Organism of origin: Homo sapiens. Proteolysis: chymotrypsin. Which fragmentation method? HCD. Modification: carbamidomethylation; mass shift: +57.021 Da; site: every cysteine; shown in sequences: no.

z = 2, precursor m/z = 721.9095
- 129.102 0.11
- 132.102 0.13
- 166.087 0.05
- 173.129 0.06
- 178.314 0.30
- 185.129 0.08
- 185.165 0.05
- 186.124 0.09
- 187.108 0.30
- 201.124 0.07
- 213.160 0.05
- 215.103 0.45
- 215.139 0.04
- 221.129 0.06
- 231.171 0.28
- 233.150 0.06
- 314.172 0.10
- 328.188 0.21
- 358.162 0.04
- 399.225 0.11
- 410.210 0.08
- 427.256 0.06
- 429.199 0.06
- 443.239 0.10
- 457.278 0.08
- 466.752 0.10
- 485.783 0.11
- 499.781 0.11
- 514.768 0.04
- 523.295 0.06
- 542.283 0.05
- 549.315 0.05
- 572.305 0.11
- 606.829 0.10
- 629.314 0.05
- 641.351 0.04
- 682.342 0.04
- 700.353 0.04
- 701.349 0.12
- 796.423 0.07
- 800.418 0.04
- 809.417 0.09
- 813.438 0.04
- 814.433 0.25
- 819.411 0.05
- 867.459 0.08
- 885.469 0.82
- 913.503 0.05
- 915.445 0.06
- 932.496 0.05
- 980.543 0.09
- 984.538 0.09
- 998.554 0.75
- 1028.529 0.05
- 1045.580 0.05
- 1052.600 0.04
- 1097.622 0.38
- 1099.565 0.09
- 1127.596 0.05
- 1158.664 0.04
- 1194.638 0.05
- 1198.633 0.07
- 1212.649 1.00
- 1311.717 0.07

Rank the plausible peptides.
  GKSLADELALVDVL [0.99]

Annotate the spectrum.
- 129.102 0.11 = unassigned
- 132.102 0.13 = y_1
- 166.087 0.05 = unassigned
- 173.129 0.06 = int(SL-CO)
- 178.314 0.30 = unassigned
- 185.129 0.08 = int(LA)
- 185.165 0.05 = unassigned
- 186.124 0.09 = b_2
- 187.108 0.30 = int(VD-CO)
- 201.124 0.07 = int(SL)
- 213.160 0.05 = y_2-H2O
- 215.103 0.45 = int(VD)
- 215.139 0.04 = unassigned
- 221.129 0.06 = unassigned
- 231.171 0.28 = y_2
- 233.150 0.06 = unassigned
- 314.172 0.10 = int(ELA)
- 328.188 0.21 = y_3-H2O
- 358.162 0.04 = int(DEL)
- 399.225 0.11 = int(ALVD)
- 410.210 0.08 = unassigned
- 427.256 0.06 = y_4-H2O
- 429.199 0.06 = int(LADE)
- 443.239 0.10 = b_9^2
- 457.278 0.08 = b_5
- 466.752 0.10 = unassigned
- 485.783 0.11 = unassigned
- 499.781 0.11 = b_10^2
- 514.768 0.04 = unassigned
- 523.295 0.06 = unassigned
- 542.283 0.05 = unassigned
- 549.315 0.05 = b_11^2
- 572.305 0.11 = b_6
- 606.829 0.10 = b_12^2
- 629.314 0.05 = unassigned
- 641.351 0.04 = unassigned
- 682.342 0.04 = unassigned
- 700.353 0.04 = unassigned
- 701.349 0.12 = b_7
- 796.423 0.07 = b_8-H2O
- 800.418 0.04 = unassigned
- 809.417 0.09 = unassigned
- 813.438 0.04 = unassigned
- 814.433 0.25 = b_8
- 819.411 0.05 = unassigned
- 867.459 0.08 = b_9-H2O
- 885.469 0.82 = b_9
- 913.503 0.05 = unassigned
- 915.445 0.06 = unassigned
- 932.496 0.05 = unassigned
- 980.543 0.09 = b_10-H2O
- 984.538 0.09 = unassigned
- 998.554 0.75 = b_10
- 1028.529 0.05 = unassigned
- 1045.580 0.05 = unassigned
- 1052.600 0.04 = unassigned
- 1097.622 0.38 = b_11
- 1099.565 0.09 = unassigned
- 1127.596 0.05 = unassigned
- 1158.664 0.04 = unassigned
- 1194.638 0.05 = b_12-H2O
- 1198.633 0.07 = unassigned
- 1212.649 1.00 = b_12
- 1311.717 0.07 = b_13

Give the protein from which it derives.
L-lactate dehydrogenase B chain (LDHB, P07195), residues 42 to 55.

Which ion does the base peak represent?
That peak, m/z 1212.649, is b_12: the first 12 residues (GKSLADELALVD), charge 1+.